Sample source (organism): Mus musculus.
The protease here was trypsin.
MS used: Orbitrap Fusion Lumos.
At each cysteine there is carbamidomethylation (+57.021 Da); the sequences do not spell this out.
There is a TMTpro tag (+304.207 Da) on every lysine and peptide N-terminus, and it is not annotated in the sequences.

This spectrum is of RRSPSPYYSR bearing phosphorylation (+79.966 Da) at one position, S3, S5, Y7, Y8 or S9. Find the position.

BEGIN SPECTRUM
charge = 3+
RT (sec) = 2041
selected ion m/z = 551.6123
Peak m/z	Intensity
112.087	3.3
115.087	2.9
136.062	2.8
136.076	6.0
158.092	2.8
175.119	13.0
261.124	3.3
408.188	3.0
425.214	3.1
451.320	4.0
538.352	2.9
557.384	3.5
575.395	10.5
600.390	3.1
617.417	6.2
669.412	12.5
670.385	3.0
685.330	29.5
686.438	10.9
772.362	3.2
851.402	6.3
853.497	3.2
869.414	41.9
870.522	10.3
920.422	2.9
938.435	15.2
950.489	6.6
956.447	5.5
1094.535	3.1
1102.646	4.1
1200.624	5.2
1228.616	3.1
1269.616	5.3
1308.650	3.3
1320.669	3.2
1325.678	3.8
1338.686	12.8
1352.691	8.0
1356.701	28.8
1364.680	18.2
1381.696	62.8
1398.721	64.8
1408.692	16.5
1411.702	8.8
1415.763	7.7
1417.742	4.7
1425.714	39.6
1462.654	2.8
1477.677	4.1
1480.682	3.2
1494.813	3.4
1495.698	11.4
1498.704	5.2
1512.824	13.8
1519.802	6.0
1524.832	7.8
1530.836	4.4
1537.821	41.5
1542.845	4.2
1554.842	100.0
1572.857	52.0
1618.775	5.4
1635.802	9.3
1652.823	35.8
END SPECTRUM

It is on S3, making the peptide RRS[Phospho]PSPYYSR. Ion evidence (y6+ at 772.362 and y7+ at 869.414) fits S3, not S5. y5+ at 685.330, y6+ at 772.362 and y7+ at 869.414 can be explained by S3 but not by Y7. y5+ at 685.330, y6+ at 772.362 and y7+ at 869.414 can be matched with the modification on S3, but not with it on Y8.

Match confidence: very strong, 99%
Explained peaks:
mz,ion
869.414,y7+
1652.823,parent+
685.330,y5+
938.435,y8-H3PO4+
175.119,y1+
686.438,b3-H3PO4+
870.522,b5-H3PO4+
950.489,b5-H2O+
851.402,y7-H2O+
617.417,b2+
136.076,Y immonium
1200.624,a7+
112.087,R-NH3 immonium
772.362,y6+
1094.535,y9-H3PO4+
600.390,b2-NH3+
1228.616,b7+
425.214,y3+
408.188,y3-NH3+
158.092,y1-NH3+